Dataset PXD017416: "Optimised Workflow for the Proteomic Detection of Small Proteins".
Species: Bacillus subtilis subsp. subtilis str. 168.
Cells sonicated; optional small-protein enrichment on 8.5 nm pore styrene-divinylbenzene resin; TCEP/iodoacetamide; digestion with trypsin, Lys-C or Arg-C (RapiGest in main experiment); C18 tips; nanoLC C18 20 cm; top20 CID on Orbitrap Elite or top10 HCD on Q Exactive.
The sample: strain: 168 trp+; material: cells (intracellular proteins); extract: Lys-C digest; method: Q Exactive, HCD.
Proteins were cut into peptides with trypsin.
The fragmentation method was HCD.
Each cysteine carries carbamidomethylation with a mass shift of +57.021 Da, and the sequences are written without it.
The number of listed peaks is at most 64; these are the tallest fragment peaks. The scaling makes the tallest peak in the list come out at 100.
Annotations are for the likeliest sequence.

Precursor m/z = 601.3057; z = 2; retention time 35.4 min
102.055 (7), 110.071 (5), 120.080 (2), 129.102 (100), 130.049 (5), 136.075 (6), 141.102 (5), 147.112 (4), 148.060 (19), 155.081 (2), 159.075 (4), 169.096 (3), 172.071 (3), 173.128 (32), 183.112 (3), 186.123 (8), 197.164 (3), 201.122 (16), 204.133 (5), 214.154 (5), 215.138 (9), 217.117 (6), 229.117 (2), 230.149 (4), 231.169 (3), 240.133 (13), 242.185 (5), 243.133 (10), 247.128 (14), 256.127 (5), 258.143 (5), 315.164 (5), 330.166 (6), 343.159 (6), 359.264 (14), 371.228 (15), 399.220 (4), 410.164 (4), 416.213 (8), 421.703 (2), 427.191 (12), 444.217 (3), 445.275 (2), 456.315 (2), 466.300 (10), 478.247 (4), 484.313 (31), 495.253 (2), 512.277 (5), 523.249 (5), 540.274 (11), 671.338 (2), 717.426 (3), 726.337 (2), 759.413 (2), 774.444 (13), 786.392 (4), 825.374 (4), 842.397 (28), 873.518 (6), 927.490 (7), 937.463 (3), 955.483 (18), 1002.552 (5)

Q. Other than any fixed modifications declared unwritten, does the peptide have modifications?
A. No modification to report.

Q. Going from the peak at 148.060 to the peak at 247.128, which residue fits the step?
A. The gap is 99.068, which matches valine (V), residue mass 99.068.

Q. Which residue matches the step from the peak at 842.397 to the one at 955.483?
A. Measured gap 113.086 versus residue mass 113.084: a match to leucine or isoleucine (L/I).

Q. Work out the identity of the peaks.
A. E immonium at 102.055, y1-H2O at 130.049, y1 at 148.060, y2-H2O at 229.117, b2 at 230.149, y2 at 247.128, int. PGT at 256.127, int. KGE at 315.164, b4 at 416.213, b9 2+ at 421.703, int. PGTGN at 427.191, b10 2+ at 478.247, b5-H2O at 495.253, int. PGTGNI at 540.274, b7 at 671.338, y8 at 786.392, b9-NH3 at 825.374, b9 at 842.397, a10 at 927.490, b10-H2O at 937.463, b10 at 955.483

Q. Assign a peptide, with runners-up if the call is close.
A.
* TKGEPGTGNIVE (confidence 0.99)

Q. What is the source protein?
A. Pyridoxal 5'-phosphate synthase subunit PdxS (pdxS, P37527), residues 148 to 159.

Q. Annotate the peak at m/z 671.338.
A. Ion: b7. m/z: 671.338. Corresponds to the first 7 residues (TKGEPGT), charge 1+.